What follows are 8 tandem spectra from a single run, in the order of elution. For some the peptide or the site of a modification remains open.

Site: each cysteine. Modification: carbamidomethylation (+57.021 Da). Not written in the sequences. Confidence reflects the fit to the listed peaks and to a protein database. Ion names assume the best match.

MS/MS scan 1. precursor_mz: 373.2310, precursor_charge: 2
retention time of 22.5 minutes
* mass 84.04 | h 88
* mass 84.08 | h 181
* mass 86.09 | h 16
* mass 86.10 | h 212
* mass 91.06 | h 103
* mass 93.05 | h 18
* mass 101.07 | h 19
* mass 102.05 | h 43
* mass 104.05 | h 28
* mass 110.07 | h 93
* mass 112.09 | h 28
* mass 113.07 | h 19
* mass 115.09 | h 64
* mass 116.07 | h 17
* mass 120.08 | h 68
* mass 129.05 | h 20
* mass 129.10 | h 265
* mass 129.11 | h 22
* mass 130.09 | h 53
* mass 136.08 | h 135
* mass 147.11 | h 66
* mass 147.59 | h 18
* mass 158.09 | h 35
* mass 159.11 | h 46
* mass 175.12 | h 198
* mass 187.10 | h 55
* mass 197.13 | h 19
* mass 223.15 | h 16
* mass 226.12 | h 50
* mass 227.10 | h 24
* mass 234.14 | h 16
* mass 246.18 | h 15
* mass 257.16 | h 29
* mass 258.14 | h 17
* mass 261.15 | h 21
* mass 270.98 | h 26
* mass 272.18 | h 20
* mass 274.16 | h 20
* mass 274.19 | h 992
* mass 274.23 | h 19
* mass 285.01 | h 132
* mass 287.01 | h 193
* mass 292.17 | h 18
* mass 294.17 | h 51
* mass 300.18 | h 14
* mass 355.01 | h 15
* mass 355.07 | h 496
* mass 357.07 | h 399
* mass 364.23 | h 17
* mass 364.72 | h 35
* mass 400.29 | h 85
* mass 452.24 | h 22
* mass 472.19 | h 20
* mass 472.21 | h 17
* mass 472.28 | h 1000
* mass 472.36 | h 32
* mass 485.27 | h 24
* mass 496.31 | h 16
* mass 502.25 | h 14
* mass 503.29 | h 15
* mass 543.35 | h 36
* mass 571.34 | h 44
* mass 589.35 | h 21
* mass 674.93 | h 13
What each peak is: no ion series assigned
ID: no reliable match

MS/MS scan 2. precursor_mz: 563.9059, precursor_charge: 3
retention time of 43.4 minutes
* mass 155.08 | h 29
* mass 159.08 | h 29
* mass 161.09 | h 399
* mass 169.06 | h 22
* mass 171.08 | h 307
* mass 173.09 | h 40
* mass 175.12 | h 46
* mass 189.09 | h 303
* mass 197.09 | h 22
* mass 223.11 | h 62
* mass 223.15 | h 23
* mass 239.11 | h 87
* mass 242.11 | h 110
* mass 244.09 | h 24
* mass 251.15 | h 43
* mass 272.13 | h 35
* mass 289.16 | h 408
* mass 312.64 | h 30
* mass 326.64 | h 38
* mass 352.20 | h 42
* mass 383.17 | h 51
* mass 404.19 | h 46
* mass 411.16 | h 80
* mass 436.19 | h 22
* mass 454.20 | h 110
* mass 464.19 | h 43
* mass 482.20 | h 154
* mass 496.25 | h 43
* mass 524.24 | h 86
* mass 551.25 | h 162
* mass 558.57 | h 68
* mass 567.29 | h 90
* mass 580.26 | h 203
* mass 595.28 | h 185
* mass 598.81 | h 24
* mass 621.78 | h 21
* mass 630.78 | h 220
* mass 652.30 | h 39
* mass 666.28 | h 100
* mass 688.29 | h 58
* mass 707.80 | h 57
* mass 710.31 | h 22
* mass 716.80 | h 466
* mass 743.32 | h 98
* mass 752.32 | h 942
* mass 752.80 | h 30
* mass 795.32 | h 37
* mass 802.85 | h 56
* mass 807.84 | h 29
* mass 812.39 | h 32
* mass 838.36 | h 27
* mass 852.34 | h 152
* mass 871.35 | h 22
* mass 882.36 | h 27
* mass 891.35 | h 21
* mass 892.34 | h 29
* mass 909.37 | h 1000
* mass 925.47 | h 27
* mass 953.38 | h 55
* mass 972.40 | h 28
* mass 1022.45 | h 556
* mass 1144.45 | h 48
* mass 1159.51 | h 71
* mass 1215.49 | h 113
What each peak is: no ion series assigned
ID: unknown

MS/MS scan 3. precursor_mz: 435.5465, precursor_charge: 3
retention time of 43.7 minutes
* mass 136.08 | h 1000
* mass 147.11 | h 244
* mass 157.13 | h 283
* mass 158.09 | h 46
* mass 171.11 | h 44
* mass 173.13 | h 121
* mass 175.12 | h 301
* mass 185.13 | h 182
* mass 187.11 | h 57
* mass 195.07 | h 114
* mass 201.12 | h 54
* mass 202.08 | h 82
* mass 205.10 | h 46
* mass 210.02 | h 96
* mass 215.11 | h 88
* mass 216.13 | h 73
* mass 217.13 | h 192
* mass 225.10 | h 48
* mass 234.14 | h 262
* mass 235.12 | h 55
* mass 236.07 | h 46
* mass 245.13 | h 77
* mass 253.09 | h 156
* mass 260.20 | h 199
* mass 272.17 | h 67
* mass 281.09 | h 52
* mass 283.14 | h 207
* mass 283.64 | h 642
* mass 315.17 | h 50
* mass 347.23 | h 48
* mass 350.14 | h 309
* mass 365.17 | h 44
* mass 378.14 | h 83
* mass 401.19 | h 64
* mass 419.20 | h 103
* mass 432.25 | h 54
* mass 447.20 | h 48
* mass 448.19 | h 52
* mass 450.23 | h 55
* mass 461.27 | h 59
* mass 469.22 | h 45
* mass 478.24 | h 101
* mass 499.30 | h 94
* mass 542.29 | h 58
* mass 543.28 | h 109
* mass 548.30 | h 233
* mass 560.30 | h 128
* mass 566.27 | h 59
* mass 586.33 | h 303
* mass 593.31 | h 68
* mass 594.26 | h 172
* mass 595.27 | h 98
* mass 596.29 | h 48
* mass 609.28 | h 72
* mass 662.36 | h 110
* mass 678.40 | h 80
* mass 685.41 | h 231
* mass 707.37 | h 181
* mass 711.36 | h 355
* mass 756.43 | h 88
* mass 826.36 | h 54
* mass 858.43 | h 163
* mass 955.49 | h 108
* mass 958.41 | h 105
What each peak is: no ion series assigned
ID: unassigned

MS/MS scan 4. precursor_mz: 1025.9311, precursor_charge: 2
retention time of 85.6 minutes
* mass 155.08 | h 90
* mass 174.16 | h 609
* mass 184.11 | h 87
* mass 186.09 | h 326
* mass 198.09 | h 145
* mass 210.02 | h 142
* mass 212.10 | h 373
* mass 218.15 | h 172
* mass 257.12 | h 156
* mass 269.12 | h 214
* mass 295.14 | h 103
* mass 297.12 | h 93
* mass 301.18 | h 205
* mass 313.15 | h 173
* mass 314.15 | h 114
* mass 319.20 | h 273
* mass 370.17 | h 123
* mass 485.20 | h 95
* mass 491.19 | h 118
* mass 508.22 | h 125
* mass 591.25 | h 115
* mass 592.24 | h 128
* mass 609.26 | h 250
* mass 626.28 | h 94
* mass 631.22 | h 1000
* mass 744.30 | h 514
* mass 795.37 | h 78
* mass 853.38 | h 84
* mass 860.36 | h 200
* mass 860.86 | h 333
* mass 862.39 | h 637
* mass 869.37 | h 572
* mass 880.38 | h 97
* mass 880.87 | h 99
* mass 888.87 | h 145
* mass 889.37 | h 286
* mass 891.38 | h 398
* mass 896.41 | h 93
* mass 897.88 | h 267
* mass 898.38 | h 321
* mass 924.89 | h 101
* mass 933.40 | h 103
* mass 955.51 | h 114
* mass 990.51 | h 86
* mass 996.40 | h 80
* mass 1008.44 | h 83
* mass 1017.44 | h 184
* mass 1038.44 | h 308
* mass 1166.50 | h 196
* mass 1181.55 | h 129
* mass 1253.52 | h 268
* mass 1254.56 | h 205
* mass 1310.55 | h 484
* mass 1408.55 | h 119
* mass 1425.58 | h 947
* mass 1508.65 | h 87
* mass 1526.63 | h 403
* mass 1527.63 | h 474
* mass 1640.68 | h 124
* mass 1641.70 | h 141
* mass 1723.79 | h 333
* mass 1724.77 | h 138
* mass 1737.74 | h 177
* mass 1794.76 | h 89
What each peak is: no ion series assigned
ID: not identified

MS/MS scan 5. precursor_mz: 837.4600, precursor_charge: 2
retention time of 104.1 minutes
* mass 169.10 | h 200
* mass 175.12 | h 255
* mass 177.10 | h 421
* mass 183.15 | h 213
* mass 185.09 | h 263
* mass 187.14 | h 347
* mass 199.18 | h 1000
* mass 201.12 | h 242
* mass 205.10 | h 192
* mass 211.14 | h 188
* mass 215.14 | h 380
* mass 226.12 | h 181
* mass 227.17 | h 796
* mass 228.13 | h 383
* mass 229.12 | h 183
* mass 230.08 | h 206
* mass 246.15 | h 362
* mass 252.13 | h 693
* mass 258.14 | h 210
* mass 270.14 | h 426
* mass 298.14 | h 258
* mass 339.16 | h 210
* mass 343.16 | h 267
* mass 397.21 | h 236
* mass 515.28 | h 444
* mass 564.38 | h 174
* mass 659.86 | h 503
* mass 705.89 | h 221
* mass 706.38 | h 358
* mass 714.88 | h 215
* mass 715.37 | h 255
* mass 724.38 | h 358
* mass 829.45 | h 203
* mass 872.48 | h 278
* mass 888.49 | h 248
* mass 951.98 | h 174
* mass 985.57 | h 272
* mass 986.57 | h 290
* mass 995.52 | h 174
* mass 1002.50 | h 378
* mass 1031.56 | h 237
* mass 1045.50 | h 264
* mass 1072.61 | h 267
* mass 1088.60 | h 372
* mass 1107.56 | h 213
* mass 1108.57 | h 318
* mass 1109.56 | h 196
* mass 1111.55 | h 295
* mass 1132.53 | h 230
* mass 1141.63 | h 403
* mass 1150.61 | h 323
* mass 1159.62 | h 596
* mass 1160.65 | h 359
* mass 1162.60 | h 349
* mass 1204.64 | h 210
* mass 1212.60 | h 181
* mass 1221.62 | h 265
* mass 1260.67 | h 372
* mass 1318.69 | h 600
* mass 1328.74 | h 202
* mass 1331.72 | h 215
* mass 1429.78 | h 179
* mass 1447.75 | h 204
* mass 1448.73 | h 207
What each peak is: no ion series assigned
ID: no peptide assigned

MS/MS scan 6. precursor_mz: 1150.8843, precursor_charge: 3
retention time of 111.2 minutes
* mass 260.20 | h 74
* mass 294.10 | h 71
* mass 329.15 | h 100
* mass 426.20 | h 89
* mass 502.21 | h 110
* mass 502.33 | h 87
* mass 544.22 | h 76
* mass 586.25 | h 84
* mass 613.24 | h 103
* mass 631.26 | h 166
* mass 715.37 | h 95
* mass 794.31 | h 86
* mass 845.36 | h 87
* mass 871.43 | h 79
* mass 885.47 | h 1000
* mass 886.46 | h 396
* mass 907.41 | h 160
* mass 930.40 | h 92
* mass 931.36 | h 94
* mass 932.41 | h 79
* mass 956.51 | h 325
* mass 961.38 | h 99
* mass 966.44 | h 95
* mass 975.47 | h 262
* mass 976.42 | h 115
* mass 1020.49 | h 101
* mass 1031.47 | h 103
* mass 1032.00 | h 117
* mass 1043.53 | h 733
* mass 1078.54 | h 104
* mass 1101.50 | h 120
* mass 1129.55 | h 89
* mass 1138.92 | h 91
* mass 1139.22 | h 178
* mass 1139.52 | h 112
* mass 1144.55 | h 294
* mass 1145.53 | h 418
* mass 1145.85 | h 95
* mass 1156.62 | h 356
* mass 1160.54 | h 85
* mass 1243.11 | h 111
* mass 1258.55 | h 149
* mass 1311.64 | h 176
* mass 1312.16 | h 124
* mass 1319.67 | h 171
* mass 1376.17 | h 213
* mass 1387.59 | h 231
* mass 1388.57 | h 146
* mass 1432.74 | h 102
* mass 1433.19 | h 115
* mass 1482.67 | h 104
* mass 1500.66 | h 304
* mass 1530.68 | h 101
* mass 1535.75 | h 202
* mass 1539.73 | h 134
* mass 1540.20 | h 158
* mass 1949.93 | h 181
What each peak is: no ion series assigned
ID: unknown

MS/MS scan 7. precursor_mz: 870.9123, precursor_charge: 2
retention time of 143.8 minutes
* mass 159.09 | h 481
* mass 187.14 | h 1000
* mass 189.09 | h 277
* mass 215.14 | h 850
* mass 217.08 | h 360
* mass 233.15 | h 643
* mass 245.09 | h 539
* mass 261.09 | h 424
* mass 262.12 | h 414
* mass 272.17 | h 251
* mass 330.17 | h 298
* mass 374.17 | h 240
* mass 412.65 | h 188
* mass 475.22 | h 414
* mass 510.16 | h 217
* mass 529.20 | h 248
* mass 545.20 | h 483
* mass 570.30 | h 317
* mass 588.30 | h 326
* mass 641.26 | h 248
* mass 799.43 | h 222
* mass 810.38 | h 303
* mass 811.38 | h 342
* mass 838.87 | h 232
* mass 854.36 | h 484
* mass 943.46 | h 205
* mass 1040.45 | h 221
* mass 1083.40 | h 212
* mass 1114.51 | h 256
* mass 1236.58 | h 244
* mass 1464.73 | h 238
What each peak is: no ion series assigned
ID: unidentified

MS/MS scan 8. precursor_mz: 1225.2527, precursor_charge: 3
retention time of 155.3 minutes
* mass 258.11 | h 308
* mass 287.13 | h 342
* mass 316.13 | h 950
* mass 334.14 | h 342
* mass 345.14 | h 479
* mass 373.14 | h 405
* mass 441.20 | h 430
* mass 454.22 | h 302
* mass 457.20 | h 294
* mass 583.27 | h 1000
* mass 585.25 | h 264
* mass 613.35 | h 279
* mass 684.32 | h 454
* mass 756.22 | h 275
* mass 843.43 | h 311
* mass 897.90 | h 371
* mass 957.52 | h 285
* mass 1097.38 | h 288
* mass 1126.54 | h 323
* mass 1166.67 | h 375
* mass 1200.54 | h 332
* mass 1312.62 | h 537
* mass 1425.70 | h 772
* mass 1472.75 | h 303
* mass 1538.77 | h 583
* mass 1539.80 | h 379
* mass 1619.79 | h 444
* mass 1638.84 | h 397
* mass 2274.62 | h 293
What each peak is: no ion series assigned
ID: unassigned

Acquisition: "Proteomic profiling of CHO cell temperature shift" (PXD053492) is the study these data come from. The origin of the sample is Cricetulus griseus. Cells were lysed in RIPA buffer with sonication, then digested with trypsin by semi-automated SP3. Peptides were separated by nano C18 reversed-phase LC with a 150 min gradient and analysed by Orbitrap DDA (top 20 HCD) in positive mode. Conditions of this sample: strain: CHO-K1 (monoclonal antibody producing); material: cells; medium: SFM-II; treatment: temperature shift to 31 °C. The proteins underwent trypsin digestion. MS instrument: Orbitrap Eclipse | fragmentation: HCD.